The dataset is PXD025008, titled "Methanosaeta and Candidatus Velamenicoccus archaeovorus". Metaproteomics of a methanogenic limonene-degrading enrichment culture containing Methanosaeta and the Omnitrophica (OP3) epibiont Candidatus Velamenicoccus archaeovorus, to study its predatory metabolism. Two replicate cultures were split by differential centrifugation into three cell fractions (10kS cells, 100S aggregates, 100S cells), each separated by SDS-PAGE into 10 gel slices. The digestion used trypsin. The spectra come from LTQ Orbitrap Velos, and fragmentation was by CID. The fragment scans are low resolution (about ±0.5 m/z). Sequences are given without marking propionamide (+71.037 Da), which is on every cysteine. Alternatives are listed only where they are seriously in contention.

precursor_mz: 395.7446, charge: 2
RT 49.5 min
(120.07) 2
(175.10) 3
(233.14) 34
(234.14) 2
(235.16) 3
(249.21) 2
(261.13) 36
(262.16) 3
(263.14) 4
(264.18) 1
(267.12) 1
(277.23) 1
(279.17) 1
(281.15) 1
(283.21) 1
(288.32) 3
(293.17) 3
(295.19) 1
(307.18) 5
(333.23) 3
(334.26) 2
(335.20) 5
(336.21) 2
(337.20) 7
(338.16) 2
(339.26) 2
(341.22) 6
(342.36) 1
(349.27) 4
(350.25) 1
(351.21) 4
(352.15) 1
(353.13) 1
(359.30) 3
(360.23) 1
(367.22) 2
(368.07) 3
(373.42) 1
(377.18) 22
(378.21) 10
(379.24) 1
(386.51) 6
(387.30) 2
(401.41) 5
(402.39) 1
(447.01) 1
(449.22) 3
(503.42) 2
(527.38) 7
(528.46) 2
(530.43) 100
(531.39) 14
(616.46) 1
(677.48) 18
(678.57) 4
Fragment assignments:
y(5)	530.43
a(2)	233.14
y(2) or b(2)	261.13
y(5) M+1	531.39
Possible identities:
- FIVAVNK, 35%
Measured neutral mass: 789.475 Da